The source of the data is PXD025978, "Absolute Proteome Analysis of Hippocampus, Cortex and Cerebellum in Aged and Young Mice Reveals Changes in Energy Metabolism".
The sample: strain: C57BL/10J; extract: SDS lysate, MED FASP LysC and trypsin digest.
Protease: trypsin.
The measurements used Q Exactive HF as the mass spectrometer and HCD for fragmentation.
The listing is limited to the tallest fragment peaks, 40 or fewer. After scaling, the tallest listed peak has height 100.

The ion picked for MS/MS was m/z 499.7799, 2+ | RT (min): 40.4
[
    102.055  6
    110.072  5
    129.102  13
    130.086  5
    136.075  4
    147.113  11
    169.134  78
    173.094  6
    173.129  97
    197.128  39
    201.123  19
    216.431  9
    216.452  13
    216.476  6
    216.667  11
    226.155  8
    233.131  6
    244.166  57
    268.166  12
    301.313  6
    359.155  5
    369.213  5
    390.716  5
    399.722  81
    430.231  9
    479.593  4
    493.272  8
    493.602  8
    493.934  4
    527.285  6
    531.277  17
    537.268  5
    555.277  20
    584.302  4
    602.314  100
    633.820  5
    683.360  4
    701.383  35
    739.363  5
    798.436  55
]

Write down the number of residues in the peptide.
Length: 10 residues.

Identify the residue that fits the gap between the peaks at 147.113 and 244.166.
The interval measures 97.053 and matches proline (P), residue mass 97.053.

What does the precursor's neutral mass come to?
Taking the proton mass 1.00728 off the m/z and then multiplying by 2 gives 997.545 Da.

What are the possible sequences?
1. SLPVATGEPK [99%]

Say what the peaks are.
m/z 602.314: y6
m/z 173.129: a2
m/z 399.722: y8++
m/z 169.134: internal PV-CO
m/z 244.166: y2
m/z 798.436: y8
m/z 197.128: internal PV
m/z 701.383: y7
m/z 555.277: internal PVATGE
m/z 201.123: b2
m/z 531.277: y5
m/z 129.102: y1-H2O
m/z 268.166: internal PVA
m/z 147.113: y1
m/z 430.231: y4
m/z 226.155: y2-H2O
m/z 102.055: imm E
m/z 130.086: y1-NH3
m/z 369.213: internal PVAT
m/z 359.155: internal ATGE
m/z 390.716: y8-H2O++
m/z 584.302: y6-H2O